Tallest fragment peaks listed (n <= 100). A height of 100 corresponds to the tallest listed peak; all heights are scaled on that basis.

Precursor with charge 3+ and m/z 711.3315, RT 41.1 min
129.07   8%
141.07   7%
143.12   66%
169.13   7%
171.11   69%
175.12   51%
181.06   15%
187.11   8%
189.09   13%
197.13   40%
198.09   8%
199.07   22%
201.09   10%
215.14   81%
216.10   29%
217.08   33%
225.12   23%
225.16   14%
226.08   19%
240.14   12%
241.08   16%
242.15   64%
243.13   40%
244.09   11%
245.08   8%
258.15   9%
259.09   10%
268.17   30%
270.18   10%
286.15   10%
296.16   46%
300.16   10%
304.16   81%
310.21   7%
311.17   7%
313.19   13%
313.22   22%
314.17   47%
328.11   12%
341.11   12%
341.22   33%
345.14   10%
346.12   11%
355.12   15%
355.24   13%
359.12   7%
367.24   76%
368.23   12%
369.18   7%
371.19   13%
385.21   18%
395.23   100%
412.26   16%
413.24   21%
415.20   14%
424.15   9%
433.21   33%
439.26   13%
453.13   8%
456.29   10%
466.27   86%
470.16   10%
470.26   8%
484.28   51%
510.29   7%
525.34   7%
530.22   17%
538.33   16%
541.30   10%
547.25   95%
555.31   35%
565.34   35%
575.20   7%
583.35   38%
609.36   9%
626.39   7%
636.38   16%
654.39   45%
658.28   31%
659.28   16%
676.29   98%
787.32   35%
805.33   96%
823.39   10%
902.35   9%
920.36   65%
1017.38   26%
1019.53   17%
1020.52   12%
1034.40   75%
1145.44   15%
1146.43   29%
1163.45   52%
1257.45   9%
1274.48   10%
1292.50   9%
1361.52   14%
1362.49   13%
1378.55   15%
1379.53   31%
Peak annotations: 175.12 y(1), 304.16 y(2), 433.21 y(3), 547.25 y(4), 676.29 y(5), 805.33 y(6), 920.36 y(7), 1034.40 y(8), 1163.45 y(9), 1378.55 y(11), 243.13 b(2), 314.17 b(3), 413.24 b(4), 484.28 b(5), 583.35 b(6), 654.39 b(7), 286.15 y(2)-H2O, 415.20 y(3)-H2O, 530.22 y(4)-NH3, 658.28 y(5)-H2O, 787.32 y(6)-H2O, 902.35 y(7)-H2O, 1017.38 y(8)-NH3, 1145.44 y(9)-H2O, 1146.43 y(9)-NH3, 1274.48 y(10)-NH3, 1361.52 y(11)-NH3, 225.12 b(2)-H2O, 296.16 b(3)-H2O, 395.23 b(4)-H2O, 466.27 b(5)-H2O, 565.34 b(6)-H2O, 636.38 b(7)-H2O, 215.14 a(2), 626.39 a(7), 143.12 AV-CO internal, 171.11 AV internal, 187.11 VS internal, 198.09 SQ-H2O internal, 216.10 SQ internal, 217.08 DE-CO internal, 226.08 EN-H2O internal, 240.14 AVS-H2O internal, 241.08 EE-H2O internal, 242.15 AVA internal, 244.09 EN internal, 245.08 DE internal, 258.15 AVS internal, 259.09 EE internal, 270.18 VAV internal, 341.11 END-H2O internal, 341.22 AVAV internal, 345.14 SQE internal, 355.24 LAVA internal, 359.12 END internal
Peptide matches:
#1 ELAVAVAVSQENDEENEER isolated at M+1 - 0.80
#2 ELAVAVAVSQ(deam)ENDEENEER - 0.10
Protein: Peptidylprolyl isomerase domain and WD repeat-containing protein 1 (PPWD1, Q96BP3); Position in protein: 31-49; Taxon: Homo sapiens; Measured neutral mass: 2130.973 Da (M+1 peak)

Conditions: Species of origin: Homo sapiens. The sample was digested using trypsin. Fragmentation = HCD.